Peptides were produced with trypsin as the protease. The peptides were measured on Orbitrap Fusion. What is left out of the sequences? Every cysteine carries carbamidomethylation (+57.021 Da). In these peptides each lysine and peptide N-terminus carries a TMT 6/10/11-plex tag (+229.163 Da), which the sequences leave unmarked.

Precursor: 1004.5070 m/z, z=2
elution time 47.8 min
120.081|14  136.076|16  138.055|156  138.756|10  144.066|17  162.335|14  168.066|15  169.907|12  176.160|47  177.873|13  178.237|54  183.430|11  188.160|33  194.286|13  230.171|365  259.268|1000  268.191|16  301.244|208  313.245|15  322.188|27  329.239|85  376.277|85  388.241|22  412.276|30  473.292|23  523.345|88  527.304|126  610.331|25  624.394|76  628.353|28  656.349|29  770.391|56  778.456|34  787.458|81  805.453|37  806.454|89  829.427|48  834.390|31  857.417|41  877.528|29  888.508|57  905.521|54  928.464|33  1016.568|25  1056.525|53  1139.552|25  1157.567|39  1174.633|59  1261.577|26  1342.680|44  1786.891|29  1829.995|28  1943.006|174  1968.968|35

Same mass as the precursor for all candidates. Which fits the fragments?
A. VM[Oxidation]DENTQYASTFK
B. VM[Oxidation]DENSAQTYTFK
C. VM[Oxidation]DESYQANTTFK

Best fit: B

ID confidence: 99%
Peak identities:
230.17	whole tag
301.24	a1
527.30	b3-CH4SO
523.35	y2
376.28	y1
329.24	b1
787.46	y4
624.39	y3
1174.63	y8
888.51	y5
770.39	b5-CH4SO
1056.53	b8-CH4SO
857.42	b6-CH4SO
1157.57	b9-CH4SO
928.46	b7-CH4SO
834.39	b5
412.28	b2-CH4SO
656.35	b4-CH4SO
1016.57	y6
136.08	imm. Y
120.08	imm. F